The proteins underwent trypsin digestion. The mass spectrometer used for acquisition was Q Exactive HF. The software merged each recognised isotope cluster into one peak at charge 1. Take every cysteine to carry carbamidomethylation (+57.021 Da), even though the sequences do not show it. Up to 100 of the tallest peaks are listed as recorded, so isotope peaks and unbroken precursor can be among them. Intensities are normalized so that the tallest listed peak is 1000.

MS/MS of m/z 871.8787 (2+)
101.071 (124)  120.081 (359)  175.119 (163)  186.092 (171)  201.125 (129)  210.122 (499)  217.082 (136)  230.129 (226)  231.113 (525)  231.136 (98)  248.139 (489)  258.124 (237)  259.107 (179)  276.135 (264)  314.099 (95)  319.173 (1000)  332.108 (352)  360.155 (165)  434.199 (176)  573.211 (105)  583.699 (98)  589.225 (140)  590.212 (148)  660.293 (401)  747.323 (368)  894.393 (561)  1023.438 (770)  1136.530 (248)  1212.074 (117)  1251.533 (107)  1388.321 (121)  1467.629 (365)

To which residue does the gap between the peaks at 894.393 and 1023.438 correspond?
gap=129.045; residue=glutamate (E); residue mass=129.043

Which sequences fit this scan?
QFTDDIEFSPEDGSR, 0.99

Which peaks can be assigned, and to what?
y1 at 175.119, y3 at 319.173, y4 at 434.199, y6 at 660.293, y7 at 747.323, y8 at 894.393, y9 at 1023.438, y10 at 1136.530, y11 at 1251.533, y13 at 1467.629, b2 at 276.135, b2-18 at 258.124, b2-17 at 259.107, b3-17 at 360.155, b5-18 at 589.225, b5-17 at 590.212, a1 at 101.071, a2 at 248.139, int. TD at 217.082, int. TDD-18 at 314.099, int. TDD at 332.108, immonium F at 120.081

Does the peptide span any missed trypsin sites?
None present.